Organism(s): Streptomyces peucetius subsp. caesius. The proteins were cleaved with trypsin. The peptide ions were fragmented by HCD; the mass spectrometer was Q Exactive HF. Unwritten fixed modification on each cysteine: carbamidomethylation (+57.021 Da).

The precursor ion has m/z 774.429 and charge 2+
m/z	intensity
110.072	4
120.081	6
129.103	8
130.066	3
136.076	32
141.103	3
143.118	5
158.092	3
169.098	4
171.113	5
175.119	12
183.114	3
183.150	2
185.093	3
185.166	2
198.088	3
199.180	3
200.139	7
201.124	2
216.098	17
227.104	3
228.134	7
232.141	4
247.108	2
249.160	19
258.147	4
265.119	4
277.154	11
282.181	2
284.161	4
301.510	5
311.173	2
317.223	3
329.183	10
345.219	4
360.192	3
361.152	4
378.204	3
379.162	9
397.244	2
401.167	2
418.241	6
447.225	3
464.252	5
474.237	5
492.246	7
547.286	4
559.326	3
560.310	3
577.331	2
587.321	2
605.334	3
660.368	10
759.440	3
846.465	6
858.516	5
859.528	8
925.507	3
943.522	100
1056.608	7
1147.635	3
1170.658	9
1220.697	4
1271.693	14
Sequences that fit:
#1 IYTNLPSVLESVGR (0.99)
Modified residues: none
Molecular formula: C69H114N18O22
Explained intensity: 77%
Bond coverage: 11 of 13
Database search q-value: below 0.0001
Protein: AAA family ATPase (OGH68_26020, A0ABY6IC45)
Residues: 639-652
Precursor neutral mass: 1546.843 Da
Order not shown by the fragments: I1-Y2, S11-V12
Fragment matches: 175.119 [y1]; 232.141 [y2]; 418.241 [y4]; 547.286 [y5]; 660.368 [y6]; 759.440 [y7]; 846.465 [y8]; 943.522 [y9]; 1056.608 [y10]; 1170.658 [y11]; 1271.693 [y12]; 277.154 [b2]; 378.204 [b3]; 492.246 [b4]; 605.334 [b5]; 158.092 [y1-NH3]; 925.507 [y9-H2O]; 360.192 [b3-H2O]; 474.237 [b4-H2O]; 587.321 [b5-H2O]; 249.160 [a2]; 464.252 [a4]; 185.093 [PS internal]; 198.088 [TN-H2O internal]; 200.139 [NL-CO internal]; 216.098 [TN internal]; 228.134 [NL internal]; 247.108 [YT-H2O internal]; 265.119 [YT internal]; 284.161 [PSV internal]; 311.173 [TNL-H2O internal]; 329.183 [TNL internal]; 361.152 [YTN-H2O internal]; 379.162 [YTN internal]; 397.244 [LPSV internal]; 136.076 [Imm-Y]